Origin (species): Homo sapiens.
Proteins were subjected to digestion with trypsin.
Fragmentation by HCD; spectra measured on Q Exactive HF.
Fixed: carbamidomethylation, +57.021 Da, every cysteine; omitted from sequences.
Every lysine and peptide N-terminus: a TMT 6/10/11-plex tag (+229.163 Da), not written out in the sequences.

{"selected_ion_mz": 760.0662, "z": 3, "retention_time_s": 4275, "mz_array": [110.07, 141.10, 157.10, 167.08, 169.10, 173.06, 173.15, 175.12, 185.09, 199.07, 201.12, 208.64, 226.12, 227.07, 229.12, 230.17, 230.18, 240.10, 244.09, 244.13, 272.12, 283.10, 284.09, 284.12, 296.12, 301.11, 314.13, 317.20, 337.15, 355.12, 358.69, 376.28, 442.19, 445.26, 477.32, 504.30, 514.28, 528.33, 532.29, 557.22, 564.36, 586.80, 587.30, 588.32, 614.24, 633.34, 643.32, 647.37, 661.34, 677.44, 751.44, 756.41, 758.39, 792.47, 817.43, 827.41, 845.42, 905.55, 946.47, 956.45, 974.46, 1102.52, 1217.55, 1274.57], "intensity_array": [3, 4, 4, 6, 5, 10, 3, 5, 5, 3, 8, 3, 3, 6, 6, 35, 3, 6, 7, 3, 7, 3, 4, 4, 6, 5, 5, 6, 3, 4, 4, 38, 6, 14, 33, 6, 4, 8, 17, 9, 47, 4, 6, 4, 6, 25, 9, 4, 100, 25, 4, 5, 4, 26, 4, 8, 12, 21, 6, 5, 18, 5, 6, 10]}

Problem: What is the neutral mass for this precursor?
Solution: By the relation M = (m/z − 1.00728) × 3, M is 2277.177 Da.

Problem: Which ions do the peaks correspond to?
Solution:
ion	m/z
y1	376.28
y2	477.32
y3	564.36
y4	677.44
y5	792.47
y6	905.55
b1	317.20
b2	445.26
b3	532.29
b4	661.34
b5	758.39
b6	845.42
b7	974.46
b8	1102.52
b9	1217.55
b10	1274.57
b3-H2O	514.28
b4-H2O	643.32
b6-H2O	827.41
b7-H2O	956.45
a3	504.30
a4	633.34
a6	817.43
a7	946.47
int. GV	157.10
int. PS-H2O	167.08
int. DG	173.06
int. PS	185.09
int. LS	201.12
int. LD	229.12
int. QD	244.09
int. DGV	272.12
int. SEP-H2O	296.12
int. QDG	301.11
int. SEP	314.13
int. QSEP	442.19
int. PSEQD	557.22
int. PSEQDG	614.24
intact tag	230.17

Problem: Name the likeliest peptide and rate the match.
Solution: SQSEPSEQDGVLDLSTK
Confidence in the match: 99%

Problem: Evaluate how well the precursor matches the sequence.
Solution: The m/z calculates to 760.0653, so the error is +1.1 ppm.

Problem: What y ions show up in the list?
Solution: y1, y2, y3, y4, y5 and y6.